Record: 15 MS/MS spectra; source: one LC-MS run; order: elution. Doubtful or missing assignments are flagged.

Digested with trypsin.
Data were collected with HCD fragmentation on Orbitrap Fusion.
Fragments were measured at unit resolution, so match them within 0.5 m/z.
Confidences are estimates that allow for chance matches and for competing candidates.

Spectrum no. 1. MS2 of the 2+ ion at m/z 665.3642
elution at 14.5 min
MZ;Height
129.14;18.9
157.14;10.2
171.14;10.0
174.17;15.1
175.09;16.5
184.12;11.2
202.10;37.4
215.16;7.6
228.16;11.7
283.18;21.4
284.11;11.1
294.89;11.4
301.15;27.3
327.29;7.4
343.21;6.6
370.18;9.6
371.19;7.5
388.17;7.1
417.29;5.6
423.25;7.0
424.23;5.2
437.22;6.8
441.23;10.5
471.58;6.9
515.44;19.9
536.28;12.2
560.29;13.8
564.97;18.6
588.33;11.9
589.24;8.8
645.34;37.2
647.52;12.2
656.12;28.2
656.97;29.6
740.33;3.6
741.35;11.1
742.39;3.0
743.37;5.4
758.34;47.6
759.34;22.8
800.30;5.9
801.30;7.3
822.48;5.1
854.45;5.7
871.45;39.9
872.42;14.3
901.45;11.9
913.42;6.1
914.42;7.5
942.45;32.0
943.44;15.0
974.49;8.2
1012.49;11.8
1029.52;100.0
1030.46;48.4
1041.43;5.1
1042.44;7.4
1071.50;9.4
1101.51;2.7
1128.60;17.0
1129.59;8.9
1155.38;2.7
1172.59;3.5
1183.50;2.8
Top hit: NSVSALINNNRK [0.99]
Calculated mass: 1328.7161 Da
Annotated peaks: 129.14 is y(1)-H2O, 174.17 is a(2), 184.12 is b(2)-H2O, 202.10 is b(2), 283.18 is b(3)-H2O, 301.15 is b(3), 370.18 is b(4)-H2O, 388.17 is b(4), 417.29 is y(3), 441.23 is b(5)-H2O, 515.44 is y(9) 2+, 564.97 is y(10) 2+, 645.34 is y(5), 656.12 is p-H2O 2+, 740.33 is y(6)-H2O, 741.35 is y(6)-NH3, 742.39 is y(6)-NH3 iso1, 758.34 is y(6), 759.34 is y(6) iso1, 854.45 is y(7)-NH3, 871.45 is y(7), 872.42 is y(7) iso1, 913.42 is b(9), 942.45 is y(8), 943.44 is y(8) iso1, 1012.49 is y(9)-NH3, 1029.52 is y(9), 1030.46 is y(9) iso1, 1128.60 is y(10), 1129.59 is y(10) iso1, 1183.50 is b(11)

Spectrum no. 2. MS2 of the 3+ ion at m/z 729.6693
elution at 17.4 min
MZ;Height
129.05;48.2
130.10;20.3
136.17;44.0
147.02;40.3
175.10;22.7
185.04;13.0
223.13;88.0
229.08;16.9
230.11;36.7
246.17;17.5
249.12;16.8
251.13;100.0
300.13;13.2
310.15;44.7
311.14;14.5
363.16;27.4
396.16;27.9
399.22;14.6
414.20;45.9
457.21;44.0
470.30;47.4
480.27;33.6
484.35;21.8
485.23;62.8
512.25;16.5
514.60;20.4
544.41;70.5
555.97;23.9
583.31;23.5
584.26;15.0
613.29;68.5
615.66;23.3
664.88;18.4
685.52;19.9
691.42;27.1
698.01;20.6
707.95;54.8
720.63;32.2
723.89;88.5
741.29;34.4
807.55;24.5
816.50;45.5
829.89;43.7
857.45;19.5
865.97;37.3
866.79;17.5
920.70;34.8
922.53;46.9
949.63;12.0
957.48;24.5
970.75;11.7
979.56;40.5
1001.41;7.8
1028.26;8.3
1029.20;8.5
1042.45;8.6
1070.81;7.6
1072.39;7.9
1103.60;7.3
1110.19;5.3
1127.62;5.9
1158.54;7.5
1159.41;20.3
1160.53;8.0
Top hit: DNNGKVREDSDTDGQVFYK [0.99]
Calculated mass: 2185.9876 Da
Annotated peaks: 129.05 is y(1)-H2O, 136.17 is immonium Y, 147.02 is y(1), 229.08 is y(3) 2+, 230.11 is b(2), 310.15 is y(2), 457.21 is y(3), 512.25 is b(5)-NH3, 514.60 is b(9) 2+ or y(13)-H2O 3+, 615.66 is b(11) 2+ or y(16) 3+, 691.42 is y(18) 3+, 741.29 is y(6), 807.55 is b(15)-H2O 2+, 816.50 is b(15) 2+, 829.89 is y(14) 2+, 865.97 is b(16) 2+, 922.53 is y(16) 2+, 957.48 is y(8), 979.56 is y(17) 2+, 1028.26 is b(9) or y(18)-NH3 2+, 1072.39 is y(9), 1159.41 is y(10), 1160.53 is y(10) iso1

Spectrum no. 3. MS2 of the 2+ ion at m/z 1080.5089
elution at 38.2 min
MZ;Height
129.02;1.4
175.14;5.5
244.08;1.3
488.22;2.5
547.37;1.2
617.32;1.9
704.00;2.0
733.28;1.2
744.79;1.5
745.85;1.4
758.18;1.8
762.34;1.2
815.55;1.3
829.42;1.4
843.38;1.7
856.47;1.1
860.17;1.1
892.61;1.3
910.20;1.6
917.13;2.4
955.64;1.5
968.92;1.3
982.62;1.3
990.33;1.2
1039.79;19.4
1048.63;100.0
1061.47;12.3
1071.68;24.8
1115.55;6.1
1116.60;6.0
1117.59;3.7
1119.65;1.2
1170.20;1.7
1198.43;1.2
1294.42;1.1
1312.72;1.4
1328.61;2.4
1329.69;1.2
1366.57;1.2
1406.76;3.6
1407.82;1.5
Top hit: QM(+15.99)LQEMGREPTPEELAER [0.55]; else QMLQEM(+15.99)GREPTPEELAER [0.35]
Annotated peaks under the best match: 175.14 is y(1), 488.22 is y(4), 617.32 is y(5), 843.38 is y(7), 1071.68 is p-H2O 2+

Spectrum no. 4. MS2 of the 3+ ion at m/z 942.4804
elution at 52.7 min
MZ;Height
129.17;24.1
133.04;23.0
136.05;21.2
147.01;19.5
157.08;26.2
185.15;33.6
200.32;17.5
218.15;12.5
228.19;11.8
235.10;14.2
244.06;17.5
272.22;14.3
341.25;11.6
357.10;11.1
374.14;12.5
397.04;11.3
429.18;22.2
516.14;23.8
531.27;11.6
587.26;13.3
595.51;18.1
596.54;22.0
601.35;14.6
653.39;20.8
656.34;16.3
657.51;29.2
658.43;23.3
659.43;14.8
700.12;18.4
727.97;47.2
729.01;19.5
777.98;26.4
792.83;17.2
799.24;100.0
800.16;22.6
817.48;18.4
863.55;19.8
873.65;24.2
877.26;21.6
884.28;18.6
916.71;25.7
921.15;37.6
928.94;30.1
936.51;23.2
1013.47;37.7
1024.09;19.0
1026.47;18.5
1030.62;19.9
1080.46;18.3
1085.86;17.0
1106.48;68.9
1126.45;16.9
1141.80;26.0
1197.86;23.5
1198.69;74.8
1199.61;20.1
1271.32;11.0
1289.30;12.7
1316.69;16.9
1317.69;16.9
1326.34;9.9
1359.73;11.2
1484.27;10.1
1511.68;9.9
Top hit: (+42.01)-MPNSLAGGQVPNPTLDAFDLVDRSLR [0.60]; else SVTENQAKTLNMPREHEENIFIPK [0.15]; else something unlisted [0.25]
Annotated peaks under the best match: 157.08 is y(1)-H2O, 531.27 is y(4), 596.54 is y(10) 2+, 653.39 is b(13) 2+, 656.34 is b(6), 936.51 is p-H2O 3+, 1085.86 is y(20) 2+, 1326.34 is b(25) 2+

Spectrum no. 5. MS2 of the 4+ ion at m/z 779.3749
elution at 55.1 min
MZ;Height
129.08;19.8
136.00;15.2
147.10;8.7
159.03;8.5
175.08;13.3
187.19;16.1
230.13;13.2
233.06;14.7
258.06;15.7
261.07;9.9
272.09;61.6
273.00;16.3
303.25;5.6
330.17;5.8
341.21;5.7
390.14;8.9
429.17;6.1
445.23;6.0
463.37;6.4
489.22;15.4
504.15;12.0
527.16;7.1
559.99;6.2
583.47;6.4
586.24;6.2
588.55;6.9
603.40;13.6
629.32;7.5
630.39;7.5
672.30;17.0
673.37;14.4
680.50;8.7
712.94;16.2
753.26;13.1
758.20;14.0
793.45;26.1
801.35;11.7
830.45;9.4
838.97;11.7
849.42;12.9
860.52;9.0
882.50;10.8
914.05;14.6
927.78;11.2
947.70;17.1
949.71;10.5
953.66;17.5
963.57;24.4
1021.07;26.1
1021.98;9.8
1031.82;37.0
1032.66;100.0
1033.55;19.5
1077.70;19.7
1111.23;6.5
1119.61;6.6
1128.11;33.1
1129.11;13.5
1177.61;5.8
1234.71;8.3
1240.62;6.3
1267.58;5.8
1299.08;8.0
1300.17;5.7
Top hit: QEPYENVTLDVEEQHQGSVMQALGERK [0.99]
Calculated mass: 3113.4724 Da
Annotated peaks: 129.08 is y(1)-H2O, 136.00 is immonium Y, 147.10 is y(1), 230.13 is a(2), 258.06 is b(2), 303.25 is y(2), 489.22 is y(4), 559.99 is y(10) 2+, 588.55 is y(11) 2+, 629.32 is b(5)-H2O, 801.35 is y(7), 849.42 is y(15) 2+, 860.52 is b(7) or y(23)-H2O 3+, 914.05 is y(16) 2+, 963.57 is y(17) 2+, 1021.07 is y(18) 2+, 1031.82 is y(9), 1077.70 is y(19) 2+, 1128.11 is y(20) 2+, 1177.61 is y(21) 2+, 1234.71 is y(22) 2+, 1299.08 is y(23) 2+

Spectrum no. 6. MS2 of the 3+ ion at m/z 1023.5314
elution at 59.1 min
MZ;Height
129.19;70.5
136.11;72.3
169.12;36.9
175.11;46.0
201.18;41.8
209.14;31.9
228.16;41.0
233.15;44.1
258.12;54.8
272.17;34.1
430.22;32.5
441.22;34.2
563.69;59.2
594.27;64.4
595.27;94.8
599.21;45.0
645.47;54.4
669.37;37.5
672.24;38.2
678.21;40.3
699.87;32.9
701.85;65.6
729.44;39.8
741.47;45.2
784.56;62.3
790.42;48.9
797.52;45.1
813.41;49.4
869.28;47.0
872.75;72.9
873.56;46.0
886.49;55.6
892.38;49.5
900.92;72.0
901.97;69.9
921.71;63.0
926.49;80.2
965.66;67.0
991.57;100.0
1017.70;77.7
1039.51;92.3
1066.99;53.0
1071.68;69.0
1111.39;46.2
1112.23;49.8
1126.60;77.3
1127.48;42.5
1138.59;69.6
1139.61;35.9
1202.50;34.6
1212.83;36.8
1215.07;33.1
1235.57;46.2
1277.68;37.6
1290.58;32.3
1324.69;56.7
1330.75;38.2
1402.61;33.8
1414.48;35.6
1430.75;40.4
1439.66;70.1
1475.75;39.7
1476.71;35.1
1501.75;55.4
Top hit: AHALFTRDVDYIVKDGEVIIVDEHTGR [0.99]
Calculated mass: 3067.5727 Da
Annotated peaks: 136.11 is immonium Y, 175.11 is y(1), 209.14 is b(2), 594.27 is y(16) 3+, 599.21 is y(5), 645.47 is b(11) 2+, 701.85 is b(12) 2+, 784.56 is y(14) 2+, 797.52 is b(7), 813.41 is y(7), 926.49 is y(8), 1017.70 is p-H2O 3+, 1039.51 is y(9), 1126.60 is b(10), 1127.48 is b(10) iso1, 1138.59 is y(10), 1139.61 is y(10) iso1, 1215.07 is y(21) 2+, 1235.57 is b(22) 2+, 1324.69 is y(12), 1402.61 is b(12), 1430.75 is y(25) 2+, 1439.66 is y(13), 1501.75 is b(13)

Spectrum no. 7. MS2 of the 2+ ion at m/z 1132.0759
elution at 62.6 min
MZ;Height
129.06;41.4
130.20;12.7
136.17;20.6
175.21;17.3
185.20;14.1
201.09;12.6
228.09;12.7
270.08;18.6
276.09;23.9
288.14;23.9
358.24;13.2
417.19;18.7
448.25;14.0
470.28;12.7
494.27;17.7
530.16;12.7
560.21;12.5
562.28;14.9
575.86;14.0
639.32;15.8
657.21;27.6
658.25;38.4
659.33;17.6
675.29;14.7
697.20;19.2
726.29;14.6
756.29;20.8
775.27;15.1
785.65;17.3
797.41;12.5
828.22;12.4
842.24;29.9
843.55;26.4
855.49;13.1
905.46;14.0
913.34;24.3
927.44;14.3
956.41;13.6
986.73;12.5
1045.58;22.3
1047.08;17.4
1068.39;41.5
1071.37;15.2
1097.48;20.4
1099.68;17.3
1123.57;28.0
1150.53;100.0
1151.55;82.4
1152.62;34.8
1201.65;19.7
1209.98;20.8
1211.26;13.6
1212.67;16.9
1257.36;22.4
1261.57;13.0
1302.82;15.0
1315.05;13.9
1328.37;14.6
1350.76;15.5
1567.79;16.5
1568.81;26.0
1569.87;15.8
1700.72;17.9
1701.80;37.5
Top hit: DATFKPDYLDGLVMHVEKGK [0.90]
Calculated mass: 2262.1355 Da
Annotated peaks: 129.06 is y(1)-H2O, 136.17 is immonium Y, 270.08 is b(3)-H2O, 288.14 is b(3), 417.19 is b(4)-H2O, 560.21 is y(5), 697.20 is y(6), 775.27 is b(7), 828.22 is y(7), 927.44 is y(8), 1097.48 is y(10), 1212.67 is y(11), 1700.72 is y(15)

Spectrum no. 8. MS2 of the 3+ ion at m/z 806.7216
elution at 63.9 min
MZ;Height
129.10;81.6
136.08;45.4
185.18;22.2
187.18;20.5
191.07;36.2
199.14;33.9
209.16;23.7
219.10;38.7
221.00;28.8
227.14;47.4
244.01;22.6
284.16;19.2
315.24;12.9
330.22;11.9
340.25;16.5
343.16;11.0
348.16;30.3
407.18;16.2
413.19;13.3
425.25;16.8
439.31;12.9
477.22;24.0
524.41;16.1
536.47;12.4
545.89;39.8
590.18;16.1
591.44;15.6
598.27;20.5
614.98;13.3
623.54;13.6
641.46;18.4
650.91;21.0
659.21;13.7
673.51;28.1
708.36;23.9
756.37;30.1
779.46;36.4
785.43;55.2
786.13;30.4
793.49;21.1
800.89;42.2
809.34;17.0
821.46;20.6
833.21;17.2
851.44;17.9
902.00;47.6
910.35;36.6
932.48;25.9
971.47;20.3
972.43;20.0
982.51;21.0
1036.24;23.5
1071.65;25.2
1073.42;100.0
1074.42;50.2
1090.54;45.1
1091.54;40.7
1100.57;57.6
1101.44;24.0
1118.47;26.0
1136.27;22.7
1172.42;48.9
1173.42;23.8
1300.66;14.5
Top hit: M(+15.99)ASELLDVQDKVYTRDLFGSD [0.98]
Calculated mass: 2417.1421 Da
Annotated peaks: 136.08 is immonium Y, 191.07 is a(2), 219.10 is b(2), 221.00 is y(2), 407.18 is y(4)-H2O or a(4), 425.25 is y(4), 614.98 is b(11)-H2O 2+, 650.91 is y(11) 2+, 673.51 is b(12) 2+, 708.36 is y(12) 2+, 800.89 is p-H2O 3+, 809.34 is y(7), 910.35 is y(8), 1073.42 is y(9), 1074.42 is y(9) iso1, 1090.54 is b(19)-H2O 2+, 1100.57 is y(19) 2+, 1118.47 is b(10), 1136.27 is y(20) 2+, 1172.42 is y(10), 1173.42 is y(10) iso1, 1300.66 is y(11)

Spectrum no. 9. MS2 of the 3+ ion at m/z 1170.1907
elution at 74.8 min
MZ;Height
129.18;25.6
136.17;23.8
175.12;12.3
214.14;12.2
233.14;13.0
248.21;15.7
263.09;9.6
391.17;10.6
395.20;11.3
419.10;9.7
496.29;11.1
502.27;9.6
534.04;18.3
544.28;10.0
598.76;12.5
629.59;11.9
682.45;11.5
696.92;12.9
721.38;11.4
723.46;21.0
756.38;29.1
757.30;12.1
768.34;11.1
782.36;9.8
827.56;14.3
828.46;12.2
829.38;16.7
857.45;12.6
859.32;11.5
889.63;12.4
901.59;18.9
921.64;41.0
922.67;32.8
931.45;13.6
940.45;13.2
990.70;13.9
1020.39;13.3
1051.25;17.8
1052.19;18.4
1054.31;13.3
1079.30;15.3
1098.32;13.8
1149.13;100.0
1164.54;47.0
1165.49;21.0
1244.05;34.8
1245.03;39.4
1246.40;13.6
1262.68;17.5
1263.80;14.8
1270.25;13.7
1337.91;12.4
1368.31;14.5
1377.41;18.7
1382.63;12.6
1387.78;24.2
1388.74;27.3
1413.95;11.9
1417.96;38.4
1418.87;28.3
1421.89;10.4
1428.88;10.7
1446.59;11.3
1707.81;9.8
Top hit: RYVDFSYVDGNEYVFM(+15.99)DKEDYTPYTFTK [0.99]
Calculated mass: 3507.5493 Da
Annotated peaks: 129.18 is a(1) or y(1)-H2O, 136.17 is immonium Y, 248.21 is y(2), 391.17 is a(3), 395.20 is y(3), 419.10 is b(3), 496.29 is y(4), 696.92 is y(11) 2+, 723.46 is b(12) 2+, 756.38 is y(6), 757.30 is y(6) iso1, 768.34 is b(6), 857.45 is y(7), 901.59 is y(14) 2+, 931.45 is b(7), 1020.39 is y(8), 1164.54 is p-H2O 3+, 1245.03 is b(20) 2+, 1368.31 is b(22)-H2O 2+, 1377.41 is b(22) 2+, 1707.81 is b(14)

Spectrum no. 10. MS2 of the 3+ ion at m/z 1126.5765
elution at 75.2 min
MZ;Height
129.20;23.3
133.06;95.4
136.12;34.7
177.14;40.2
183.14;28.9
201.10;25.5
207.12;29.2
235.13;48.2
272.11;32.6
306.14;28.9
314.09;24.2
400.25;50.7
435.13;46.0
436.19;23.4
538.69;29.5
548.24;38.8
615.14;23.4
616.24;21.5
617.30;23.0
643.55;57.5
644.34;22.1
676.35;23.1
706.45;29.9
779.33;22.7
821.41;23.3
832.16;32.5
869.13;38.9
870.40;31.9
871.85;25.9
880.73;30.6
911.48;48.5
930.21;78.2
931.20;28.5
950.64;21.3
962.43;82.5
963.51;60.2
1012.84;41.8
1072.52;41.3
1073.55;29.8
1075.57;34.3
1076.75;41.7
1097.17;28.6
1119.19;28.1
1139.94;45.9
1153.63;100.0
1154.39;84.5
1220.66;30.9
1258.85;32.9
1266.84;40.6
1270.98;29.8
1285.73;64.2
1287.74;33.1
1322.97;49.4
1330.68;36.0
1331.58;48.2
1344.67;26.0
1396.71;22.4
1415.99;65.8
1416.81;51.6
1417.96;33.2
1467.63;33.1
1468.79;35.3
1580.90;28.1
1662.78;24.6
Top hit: AYAEIWLDQEKVATTDEEPILGQTYLPRK [0.90]
Calculated mass: 3376.7191 Da
Annotated peaks: 136.12 is immonium Y, 201.10 is y(3) 2+, 207.12 is a(2), 235.13 is b(2), 306.14 is b(3), 400.25 is y(3), 435.13 is b(4), 548.24 is b(5), 643.55 is y(11) 2+, 676.35 is y(5), 821.41 is y(14)-NH3 2+ or y(14)-H2O 2+, 880.73 is y(15) 2+, 962.43 is b(8) or y(8), 1072.52 is b(9)-H2O, 1073.55 is b(9)-H2O iso1, 1075.57 is y(9), 1097.17 is y(28)-H2O 3+ or y(28)-NH3 3+, 1285.73 is y(11), 1322.97 is y(23) 2+, 1396.71 is y(12)-H2O, 1415.99 is y(24) 2+

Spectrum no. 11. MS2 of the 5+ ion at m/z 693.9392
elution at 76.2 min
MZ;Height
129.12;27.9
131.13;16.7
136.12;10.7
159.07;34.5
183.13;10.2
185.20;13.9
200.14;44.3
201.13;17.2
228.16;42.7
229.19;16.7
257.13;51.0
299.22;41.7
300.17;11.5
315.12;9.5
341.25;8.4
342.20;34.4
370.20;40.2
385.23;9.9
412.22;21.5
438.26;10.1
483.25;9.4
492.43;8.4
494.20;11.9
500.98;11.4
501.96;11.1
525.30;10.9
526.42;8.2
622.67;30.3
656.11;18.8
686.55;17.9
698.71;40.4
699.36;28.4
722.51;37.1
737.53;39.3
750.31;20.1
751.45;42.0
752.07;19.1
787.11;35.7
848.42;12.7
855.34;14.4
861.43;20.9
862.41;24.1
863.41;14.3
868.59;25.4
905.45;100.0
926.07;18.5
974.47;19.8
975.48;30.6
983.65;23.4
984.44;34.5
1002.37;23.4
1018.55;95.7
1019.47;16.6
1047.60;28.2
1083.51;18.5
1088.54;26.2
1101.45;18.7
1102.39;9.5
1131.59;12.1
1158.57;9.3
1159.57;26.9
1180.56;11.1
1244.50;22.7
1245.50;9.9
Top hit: ESWQDKVEVLSAGADDYVTKPFHIEEVM(+15.99)AR [0.99]
Calculated mass: 3464.6558 Da
Annotated peaks: 136.12 is immonium Y, 159.07 is immonium W, 228.16 is y(2)-H2O, 385.23 is b(3)-H2O, 492.43 is y(4), 500.98 is y(8) 2+, 656.11 is y(16) 3+, 698.71 is y(18) 3+, 722.51 is y(19) 3+, 737.53 is y(12) 2+, 750.31 is y(6), 787.11 is y(13) 2+, 855.34 is b(7)-H2O, 868.59 is y(14) 2+ or b(23) 3+, 926.07 is y(15) 2+, 974.47 is a(8) or y(16)-H2O 2+, 983.65 is y(16) 2+, 984.44 is b(8)-H2O, 1002.37 is b(8), 1047.60 is b(19) 2+ or y(18) 2+, 1083.51 is b(9)-H2O or y(19) 2+, 1101.45 is b(9), 1102.39 is b(9) iso1, 1244.50 is y(10), 1245.50 is y(10) iso1

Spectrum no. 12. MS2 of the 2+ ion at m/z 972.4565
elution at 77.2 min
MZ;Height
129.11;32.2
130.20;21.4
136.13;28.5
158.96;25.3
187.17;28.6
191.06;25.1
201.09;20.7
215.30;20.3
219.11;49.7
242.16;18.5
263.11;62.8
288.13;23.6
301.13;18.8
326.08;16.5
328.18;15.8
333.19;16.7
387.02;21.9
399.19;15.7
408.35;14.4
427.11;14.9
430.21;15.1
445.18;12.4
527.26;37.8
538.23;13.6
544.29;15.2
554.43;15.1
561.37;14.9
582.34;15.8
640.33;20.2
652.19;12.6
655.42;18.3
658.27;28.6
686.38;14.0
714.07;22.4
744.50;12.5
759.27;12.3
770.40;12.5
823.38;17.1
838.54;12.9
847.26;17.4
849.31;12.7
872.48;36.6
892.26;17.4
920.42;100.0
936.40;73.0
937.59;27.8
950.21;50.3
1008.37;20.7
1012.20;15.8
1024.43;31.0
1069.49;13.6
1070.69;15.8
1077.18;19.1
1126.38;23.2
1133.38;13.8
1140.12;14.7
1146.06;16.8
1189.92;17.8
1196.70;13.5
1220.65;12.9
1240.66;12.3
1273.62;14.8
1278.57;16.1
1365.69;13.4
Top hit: M(+15.99)ASVSSGM(+15.99)QLPPGFKMPF [0.60]; else M(+15.99)ASVSSGMQLPPGFKM(+15.99)PF [0.25]
Annotated peaks under the best match: 191.06 is a(2), 201.09 is b(2)-H2O, 219.11 is b(2), 263.11 is y(2), 288.13 is b(3)-H2O, 387.02 is b(4)-H2O, 770.40 is y(14) 2+, 823.38 is y(7), 920.42 is y(8), 1024.43 is b(10), 1365.69 is y(12)

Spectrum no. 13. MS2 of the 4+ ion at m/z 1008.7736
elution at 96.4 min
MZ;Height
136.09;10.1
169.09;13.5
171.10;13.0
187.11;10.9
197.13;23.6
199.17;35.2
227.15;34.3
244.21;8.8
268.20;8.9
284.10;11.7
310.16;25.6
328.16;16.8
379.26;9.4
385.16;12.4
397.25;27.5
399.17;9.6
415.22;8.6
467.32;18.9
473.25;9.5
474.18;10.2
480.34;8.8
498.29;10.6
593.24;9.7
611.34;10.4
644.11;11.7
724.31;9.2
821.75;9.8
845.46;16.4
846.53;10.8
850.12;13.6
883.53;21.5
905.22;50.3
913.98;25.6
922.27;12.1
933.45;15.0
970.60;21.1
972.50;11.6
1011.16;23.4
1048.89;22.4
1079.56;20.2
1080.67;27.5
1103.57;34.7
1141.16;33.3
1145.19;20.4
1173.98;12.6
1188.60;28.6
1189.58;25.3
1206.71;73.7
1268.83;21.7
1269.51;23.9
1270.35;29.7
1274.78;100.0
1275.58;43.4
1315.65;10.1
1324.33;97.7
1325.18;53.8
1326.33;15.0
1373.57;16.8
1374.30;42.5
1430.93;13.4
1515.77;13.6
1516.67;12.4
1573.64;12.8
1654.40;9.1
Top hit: LLTSPVLYNGNLVVGDSEGYLHWINVEDGRFVAQQK at M+1 [0.60]; else LLTSPVLYDGNLVVGDSEGYLHWINVEDGRFVAQQK [0.30]
Annotated peaks under the best match: 136.09 is immonium Y, 199.17 is a(2), 227.15 is b(2), 310.16 is b(3)-H2O, 328.16 is b(3), 385.16 is y(3)-H2O, 397.25 is b(4)-H2O, 415.22 is b(4), 467.32 is y(8) 2+, 474.18 is y(4), 593.24 is b(6)-H2O, 611.34 is b(6), 724.31 is b(7), 845.46 is y(14) 2+, 850.12 is y(22) 3+, 913.98 is y(15) 2+, 933.45 is y(8), 970.60 is y(16) 2+, 1011.16 is y(27) 3+, 1080.67 is y(18) 2+, 1103.57 is b(21) 2+ or y(29) 3+, 1141.16 is y(30) 3+, 1145.19 is y(19) 2+, 1173.98 is y(31) 3+, 1188.60 is y(20) 2+, 1206.71 is y(32) 3+, 1274.78 is y(22) 2+, 1324.33 is y(23) 2+, 1373.57 is y(24) 2+ or y(12)-NH3, 1515.77 is y(27) 2+, 1654.40 is y(29) 2+

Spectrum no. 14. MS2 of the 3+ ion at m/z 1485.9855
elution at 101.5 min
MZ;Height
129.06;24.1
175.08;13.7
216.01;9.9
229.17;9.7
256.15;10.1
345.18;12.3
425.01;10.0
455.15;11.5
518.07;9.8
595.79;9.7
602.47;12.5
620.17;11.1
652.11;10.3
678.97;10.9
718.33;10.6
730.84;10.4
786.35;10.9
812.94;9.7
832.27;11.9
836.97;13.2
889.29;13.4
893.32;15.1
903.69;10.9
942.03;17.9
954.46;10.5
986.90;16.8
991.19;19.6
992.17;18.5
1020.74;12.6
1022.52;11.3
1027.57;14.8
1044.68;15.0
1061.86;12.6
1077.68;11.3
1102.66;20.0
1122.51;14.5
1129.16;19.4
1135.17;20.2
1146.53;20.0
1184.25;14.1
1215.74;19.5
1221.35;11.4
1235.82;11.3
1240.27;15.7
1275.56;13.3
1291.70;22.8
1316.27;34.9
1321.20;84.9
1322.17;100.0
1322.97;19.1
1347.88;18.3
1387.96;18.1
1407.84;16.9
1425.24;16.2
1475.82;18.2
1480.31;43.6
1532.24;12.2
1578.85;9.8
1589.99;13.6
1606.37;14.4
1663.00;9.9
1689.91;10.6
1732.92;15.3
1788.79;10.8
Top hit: IGYYAQDHEYEFENDLTVFEWMSQWKQEGDDEQAVR [0.90]
Calculated mass: 4454.9339 Da
Annotated peaks: 175.08 is y(1), 256.15 is y(2)-H2O, 345.18 is y(3), 602.47 is y(5), 730.84 is y(12) 2+, 832.27 is y(7), 889.29 is y(8), 1135.17 is y(18) 2+, 1146.53 is y(10), 1291.70 is y(21) 2+, 1480.31 is p-H2O 3+, 1788.79 is y(15)-H2O

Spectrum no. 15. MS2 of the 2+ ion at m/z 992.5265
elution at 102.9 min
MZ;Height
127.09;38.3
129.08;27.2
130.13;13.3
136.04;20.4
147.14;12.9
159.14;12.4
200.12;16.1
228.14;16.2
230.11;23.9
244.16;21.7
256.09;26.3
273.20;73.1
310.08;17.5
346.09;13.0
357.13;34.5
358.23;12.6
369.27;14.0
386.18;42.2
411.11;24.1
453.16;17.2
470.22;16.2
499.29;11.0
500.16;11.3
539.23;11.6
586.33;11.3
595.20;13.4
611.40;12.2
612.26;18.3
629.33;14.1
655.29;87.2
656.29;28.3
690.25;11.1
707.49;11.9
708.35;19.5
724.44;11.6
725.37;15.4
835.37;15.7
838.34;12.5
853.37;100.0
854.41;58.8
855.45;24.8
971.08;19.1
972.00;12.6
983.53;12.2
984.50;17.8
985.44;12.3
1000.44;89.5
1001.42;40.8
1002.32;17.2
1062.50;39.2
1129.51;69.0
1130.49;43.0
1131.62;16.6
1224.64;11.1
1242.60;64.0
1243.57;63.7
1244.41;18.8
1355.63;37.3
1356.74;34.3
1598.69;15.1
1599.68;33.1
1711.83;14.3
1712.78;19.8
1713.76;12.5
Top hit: EQKIIENQVNKLNEER [0.90]
Calculated mass: 1983.0385 Da
Species: Mus musculus
Annotated peaks: 230.11 is a(2), 369.27 is b(3)-NH3, 386.18 is b(3), 499.29 is b(4), 595.20 is b(5)-NH3, 612.26 is b(5), 724.44 is b(6)-NH3, 838.34 is b(7)-NH3, 1129.51 is y(9), 1130.49 is y(9) iso1, 1243.57 is y(10), 1244.41 is y(10) iso1, 1355.63 is y(11)-NH3, 1356.74 is y(11)-NH3 iso1, 1598.69 is y(13)